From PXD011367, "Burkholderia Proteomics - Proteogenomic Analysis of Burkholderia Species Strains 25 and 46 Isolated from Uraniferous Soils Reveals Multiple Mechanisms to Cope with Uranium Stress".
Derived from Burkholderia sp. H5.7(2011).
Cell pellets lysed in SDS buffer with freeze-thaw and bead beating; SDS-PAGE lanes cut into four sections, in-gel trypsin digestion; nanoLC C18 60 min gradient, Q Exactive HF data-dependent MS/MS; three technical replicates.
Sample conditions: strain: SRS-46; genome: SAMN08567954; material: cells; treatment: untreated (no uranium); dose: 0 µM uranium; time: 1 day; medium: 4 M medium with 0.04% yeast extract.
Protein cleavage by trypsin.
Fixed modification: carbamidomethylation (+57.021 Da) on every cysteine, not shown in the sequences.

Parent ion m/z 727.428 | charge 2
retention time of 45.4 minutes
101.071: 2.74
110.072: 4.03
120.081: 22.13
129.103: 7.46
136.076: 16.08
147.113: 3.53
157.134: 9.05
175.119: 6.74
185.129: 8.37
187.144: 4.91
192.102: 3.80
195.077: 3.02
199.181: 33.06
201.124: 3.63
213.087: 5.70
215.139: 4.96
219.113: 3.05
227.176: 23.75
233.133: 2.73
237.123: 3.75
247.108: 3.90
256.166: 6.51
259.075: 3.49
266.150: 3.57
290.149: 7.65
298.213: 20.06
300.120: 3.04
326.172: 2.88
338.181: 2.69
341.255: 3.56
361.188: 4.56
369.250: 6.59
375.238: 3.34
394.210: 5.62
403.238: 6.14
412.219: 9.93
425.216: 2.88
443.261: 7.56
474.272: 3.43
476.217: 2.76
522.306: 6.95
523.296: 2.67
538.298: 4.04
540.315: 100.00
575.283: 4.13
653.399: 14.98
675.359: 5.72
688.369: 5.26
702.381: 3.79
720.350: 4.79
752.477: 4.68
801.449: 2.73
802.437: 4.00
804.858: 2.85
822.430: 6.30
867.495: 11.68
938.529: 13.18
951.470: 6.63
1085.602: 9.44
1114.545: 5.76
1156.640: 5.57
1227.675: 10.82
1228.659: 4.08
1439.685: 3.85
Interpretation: unassigned
Observed mass: 1452.841 Da